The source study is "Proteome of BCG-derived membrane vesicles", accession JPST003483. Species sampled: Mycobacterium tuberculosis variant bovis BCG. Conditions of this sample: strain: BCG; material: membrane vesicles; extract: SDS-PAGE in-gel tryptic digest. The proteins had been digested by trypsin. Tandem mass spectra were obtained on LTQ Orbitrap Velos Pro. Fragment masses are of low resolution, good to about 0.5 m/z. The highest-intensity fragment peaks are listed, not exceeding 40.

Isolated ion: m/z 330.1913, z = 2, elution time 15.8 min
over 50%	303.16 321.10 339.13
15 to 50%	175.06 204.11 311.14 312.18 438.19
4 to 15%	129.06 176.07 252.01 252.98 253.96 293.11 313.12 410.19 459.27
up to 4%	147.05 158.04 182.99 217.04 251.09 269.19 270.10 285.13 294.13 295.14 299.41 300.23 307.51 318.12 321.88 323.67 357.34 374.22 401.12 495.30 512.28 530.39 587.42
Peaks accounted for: 147.05 y1 | 204.11 y2 | 303.16 y3 | 459.27 y5 | 530.39 y6 | 129.06 y1-H2O | 285.13 y3-H2O | 182.99 b2-H2O | 339.13 b4-H2O | 438.19 b5-H2O | 495.30 b6-H2O | 321.10 p-H2O++
Assignment: EAGVVGK - confident
Modified residues: none
Formula: C28H50N8O10
Calculated monoisotopic mass: 658.3650 Da
Precursor error: +4.6 ppm
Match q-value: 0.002
Order not fixed by the main ion series: G3-V4